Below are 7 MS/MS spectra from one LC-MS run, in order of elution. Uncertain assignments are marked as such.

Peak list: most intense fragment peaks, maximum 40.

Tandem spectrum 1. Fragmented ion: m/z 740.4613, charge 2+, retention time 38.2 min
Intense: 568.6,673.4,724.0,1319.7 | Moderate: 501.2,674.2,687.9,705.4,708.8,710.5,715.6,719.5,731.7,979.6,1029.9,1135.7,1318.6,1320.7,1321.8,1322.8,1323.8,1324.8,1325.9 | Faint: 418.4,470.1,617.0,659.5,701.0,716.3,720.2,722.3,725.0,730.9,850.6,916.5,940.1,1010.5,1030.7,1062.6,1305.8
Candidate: [+304.2071]-LK[+304.2071]ESAPAR (tentative); [+304.2071]-LK[+304.2071]EPTQR (tentative)
Matched peaks, assuming the first: b3 979.6 | y5 501.2 | precursor-H2O++ 731.7 | y7 1062.6 | b2 850.6 | b1 418.4 | b7 1305.8

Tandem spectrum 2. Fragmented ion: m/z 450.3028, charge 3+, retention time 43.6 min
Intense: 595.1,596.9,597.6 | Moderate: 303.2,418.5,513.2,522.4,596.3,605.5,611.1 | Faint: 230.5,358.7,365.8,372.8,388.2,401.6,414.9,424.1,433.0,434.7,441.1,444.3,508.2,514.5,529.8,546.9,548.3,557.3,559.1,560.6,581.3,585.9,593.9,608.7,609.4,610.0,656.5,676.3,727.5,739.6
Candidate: [+304.2071]-RIVAPGK[+304.2071] (good)
Matched peaks: y3 605.5 | y2 508.2 | b2-NH3 557.3 | b4++ 372.8 | b3-NH3 656.5 | y4 676.3

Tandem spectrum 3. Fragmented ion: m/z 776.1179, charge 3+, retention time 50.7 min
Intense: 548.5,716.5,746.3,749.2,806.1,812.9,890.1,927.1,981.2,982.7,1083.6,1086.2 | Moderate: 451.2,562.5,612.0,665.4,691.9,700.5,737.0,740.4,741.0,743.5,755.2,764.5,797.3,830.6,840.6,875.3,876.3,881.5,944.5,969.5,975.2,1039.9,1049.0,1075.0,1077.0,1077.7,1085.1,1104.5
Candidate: [+304.2071]-K[+304.2071]VGTEVC[+57.0215]NGGPAPK[+304.2071] (firm)
Matched peaks: y2 548.5 | b10++ 806.1 | b12++ 890.1 | y4 716.5 | y12++ 746.3 | b8++ 749.2 | b6++ 612.0 | b5++ 562.5 | b7++ 691.9 | y1 451.2 | y6 830.6 | y12-H2O++ 737.0 | y8 1104.5 | y7 944.5

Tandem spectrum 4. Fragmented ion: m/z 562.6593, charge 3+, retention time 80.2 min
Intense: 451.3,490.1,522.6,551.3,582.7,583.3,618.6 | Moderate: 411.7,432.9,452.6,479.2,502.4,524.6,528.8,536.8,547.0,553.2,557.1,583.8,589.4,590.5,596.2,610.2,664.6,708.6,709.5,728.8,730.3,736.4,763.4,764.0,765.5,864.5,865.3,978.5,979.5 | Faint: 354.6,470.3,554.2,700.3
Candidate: [+304.2071]-GVQFQNWAK[+304.2071] (firm)
Matched peaks: b7++ 582.7 | b8++ 618.6 | y1 451.3 | b6++ 490.1 | b6 978.5 | b3 589.4 | b5 864.5 | b6 13C 979.5 | b4 736.4 | y3 708.6 | b5 13C 865.3 | b3 13C 590.5 | b5++ 432.9 | y4++ 411.7

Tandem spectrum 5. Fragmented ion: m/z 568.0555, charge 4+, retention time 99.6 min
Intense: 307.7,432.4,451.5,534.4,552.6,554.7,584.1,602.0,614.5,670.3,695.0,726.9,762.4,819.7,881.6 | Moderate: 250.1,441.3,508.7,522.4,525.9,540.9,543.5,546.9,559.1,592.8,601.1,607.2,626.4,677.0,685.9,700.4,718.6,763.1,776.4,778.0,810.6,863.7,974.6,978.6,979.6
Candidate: [+304.2071]-VLNSYWVGEDSTYK[+304.2071] (firm)
Matched peaks: y1 451.5 | y7++ 552.6 | y9++ 695.0 | b7++ 584.1 | b12-H2O++ or y11++ 819.7 | y8++ 602.0 | b5 881.6 | y2 614.5 | y7-H2O++ 543.5 | b9++ 677.0 | b4 718.6 | b4-H2O 700.4 | b11++ 778.0 | y10++ 776.4 | b5-H2O 863.7

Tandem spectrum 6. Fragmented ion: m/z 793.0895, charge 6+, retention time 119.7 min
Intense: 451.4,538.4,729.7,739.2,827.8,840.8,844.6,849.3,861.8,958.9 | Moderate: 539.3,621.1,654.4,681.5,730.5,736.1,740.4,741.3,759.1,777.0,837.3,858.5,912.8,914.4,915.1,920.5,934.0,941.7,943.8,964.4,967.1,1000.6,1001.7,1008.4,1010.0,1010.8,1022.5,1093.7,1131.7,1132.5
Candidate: [+304.2071]-VQHAPPEMGPQPSAEASWQFFMSDK[+304.2071]PLNLSVSLSK[+304.2071] (good)
Matched peaks: b11++ 739.2 | y2 538.4 | y1 451.4 | y19+++ 941.7 | b25+++ 1131.7 | y18+++ 912.8 | b17++ 1010.0 | y10++ 681.5 | y21+++ 1008.4 | y2 13C 539.3

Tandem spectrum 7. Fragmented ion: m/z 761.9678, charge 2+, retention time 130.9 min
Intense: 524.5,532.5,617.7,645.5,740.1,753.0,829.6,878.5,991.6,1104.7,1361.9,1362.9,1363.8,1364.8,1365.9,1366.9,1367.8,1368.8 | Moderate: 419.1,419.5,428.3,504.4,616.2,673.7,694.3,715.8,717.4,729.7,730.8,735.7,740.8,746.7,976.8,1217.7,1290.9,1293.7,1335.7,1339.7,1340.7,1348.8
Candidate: [+304.2071]-NIILAFASTLR (firm)
Matched peaks: y9 991.6 | b3 645.5 | y10 1104.7 | y8 878.5 | b5 829.6 | b2 532.5 | precursor-H2O++ 753.0 | b6 976.8 | b9-H2O 1217.7 | a2 504.4 | b10 1348.8

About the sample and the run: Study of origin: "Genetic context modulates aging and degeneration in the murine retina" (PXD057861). Source organism: Mus musculus. The sample: material: retina; mixed conditions: nine mouse strains at 4, 12 and 18 months, both sexes, plus pooled carrier channel. Protease used: trypsin. Mass spectrometer: Orbitrap Eclipse. Fragmentation method: CID. Fragment masses are of low resolution, good to about 0.5 m/z.